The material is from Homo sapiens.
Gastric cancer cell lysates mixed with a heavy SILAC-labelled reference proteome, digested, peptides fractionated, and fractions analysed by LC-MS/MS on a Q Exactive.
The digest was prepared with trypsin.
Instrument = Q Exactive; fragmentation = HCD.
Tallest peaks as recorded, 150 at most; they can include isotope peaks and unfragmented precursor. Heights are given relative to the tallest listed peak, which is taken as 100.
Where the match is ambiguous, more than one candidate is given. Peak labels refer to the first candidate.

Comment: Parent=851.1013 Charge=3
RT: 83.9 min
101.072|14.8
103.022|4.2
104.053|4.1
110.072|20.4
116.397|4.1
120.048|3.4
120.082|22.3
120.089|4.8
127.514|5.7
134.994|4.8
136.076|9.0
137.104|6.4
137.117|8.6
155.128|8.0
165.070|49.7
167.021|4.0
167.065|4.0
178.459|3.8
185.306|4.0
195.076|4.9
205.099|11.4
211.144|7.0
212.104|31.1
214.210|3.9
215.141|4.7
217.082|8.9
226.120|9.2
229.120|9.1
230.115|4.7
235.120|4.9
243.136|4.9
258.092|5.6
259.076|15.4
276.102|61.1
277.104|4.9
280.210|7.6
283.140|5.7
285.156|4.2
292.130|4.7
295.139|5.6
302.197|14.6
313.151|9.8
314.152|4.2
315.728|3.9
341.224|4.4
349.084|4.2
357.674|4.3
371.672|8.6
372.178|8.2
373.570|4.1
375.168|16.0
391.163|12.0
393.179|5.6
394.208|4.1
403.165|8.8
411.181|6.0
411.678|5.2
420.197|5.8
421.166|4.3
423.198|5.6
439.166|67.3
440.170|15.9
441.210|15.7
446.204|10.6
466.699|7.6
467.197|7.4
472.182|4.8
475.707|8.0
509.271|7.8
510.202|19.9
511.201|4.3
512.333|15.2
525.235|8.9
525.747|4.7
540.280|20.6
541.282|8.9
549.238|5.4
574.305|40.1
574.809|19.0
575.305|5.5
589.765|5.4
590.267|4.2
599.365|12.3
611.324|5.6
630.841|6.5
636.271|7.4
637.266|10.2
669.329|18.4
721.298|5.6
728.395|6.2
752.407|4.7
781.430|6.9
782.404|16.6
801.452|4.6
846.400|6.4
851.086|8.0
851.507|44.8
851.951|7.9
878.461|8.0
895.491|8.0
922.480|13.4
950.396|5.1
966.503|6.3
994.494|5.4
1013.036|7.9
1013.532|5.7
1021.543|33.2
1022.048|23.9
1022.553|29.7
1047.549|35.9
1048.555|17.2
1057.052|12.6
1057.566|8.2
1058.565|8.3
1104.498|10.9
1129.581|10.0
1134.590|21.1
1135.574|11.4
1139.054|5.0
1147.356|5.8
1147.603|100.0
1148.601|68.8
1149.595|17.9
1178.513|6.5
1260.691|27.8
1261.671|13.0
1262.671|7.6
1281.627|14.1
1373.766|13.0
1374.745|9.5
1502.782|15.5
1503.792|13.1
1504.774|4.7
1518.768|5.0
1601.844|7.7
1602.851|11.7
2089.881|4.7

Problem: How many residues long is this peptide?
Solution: 22 residues long.

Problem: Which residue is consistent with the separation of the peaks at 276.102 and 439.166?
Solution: The gap is 163.064, which matches tyrosine (Y), residue mass 163.063.

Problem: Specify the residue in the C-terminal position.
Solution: Lysine (K)

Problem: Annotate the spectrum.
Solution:
155.128 → y1
302.197 → y2
512.333 → y4
599.365 → y5
728.395 → y6
922.480 → y8
1147.603 → y10
574.305 → y10++
1260.691 → y11
630.841 → y11++
1373.766 → y12
801.452 → y14++
1021.543 → y18++
1057.052 → y19++
276.102 → b2
439.166 → b3
510.202 → b4
721.298 → b6
950.396 → b8
1178.513 → b10
137.117 → y1-H2O
1129.581 → y10-H2O
1013.036 → y18-NH3++
212.104 → b2-CH4SO
258.092 → b2-H2O
259.076 → b2-NH3
375.168 → b3-CH4SO
446.204 → b4-CH4SO
120.048 → a1
211.144 → internal LP
215.141 → internal EI-CO
217.082 → internal ES
226.120 → internal PQ
229.120 → internal VE
230.115 → internal TQ
243.136 → internal EI
283.140 → internal APN
292.130 → internal QY
295.139 → internal PNT-H2O
313.151 → internal PNT
420.197 → internal PQGH
441.210 → internal PNTQ
540.280 → internal PNTQV
549.238 → internal PQGHE
636.271 → internal PQGHES
101.072 → imm. Q
104.053 → imm. M
110.072 → imm. H
120.082 → imm. F
136.076 → imm. Y
277.104 → b2 isotope
314.152 → internal PNT isotope
440.170 → b3 isotope
511.201 → b4 isotope
541.282 → internal PNTQV isotope
574.809 → y10++ isotope
1013.532 → y18-NH3++ isotope
1022.048 → y18++ isotope
1022.553 → y18++ 2nd isotope
1148.601 → y10 isotope
1149.595 → y10 2nd isotope

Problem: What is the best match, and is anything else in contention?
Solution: {"M(+15.99)QYAPNTQVEILPQGHESPIFK(+8.01)": "very strong, 99%"}

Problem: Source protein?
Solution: Macrophage-capping protein (CAPG, P40121), residues 320 to 341.